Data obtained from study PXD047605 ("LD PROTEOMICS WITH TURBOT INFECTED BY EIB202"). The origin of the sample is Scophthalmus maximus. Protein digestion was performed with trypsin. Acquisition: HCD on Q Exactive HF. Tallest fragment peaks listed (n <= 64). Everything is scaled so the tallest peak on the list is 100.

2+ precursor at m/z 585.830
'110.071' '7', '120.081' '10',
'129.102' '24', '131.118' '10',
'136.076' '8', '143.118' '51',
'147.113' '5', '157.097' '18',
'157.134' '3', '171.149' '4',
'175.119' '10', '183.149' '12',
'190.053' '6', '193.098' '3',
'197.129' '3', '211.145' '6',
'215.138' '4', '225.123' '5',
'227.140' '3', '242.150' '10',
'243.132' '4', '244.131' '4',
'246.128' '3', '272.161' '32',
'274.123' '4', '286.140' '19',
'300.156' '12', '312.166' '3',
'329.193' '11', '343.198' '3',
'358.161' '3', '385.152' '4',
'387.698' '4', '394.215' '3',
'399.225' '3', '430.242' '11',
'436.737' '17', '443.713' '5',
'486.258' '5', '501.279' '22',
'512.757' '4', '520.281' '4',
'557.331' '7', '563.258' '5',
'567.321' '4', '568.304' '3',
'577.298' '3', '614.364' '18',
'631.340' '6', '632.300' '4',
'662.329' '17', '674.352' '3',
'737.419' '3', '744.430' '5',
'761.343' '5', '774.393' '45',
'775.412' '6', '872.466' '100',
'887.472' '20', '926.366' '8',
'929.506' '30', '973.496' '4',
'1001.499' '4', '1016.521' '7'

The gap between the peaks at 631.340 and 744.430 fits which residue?
The residue mass of leucine or isoleucine (L/I) is 113.084, which matches the gap of 113.090.

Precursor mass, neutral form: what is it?
Subtract 1.00728 from the m/z and multiply the result by 2: 1169.645 Da.

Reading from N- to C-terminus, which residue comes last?
It is arginine (R).

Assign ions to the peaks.
y8	929.506
b2	242.150
y1	175.119
y5	631.340
b2-NH3	225.123
y6	744.430
y9-H2O^2	520.281
int. LDE	358.161

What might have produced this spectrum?
LQGQLDELVR
Match confidence: almost certain, 99%
Probably co-isolated: GVEIC[Carbamidomethyl]IATPGR (2+, m/z 586.80): b2 157.097, b3 286.140, y3 329.193, b4 399.225, y4 430.242, y5 501.279, y6 614.364, y7 774.393, y8 887.472, y9 1016.521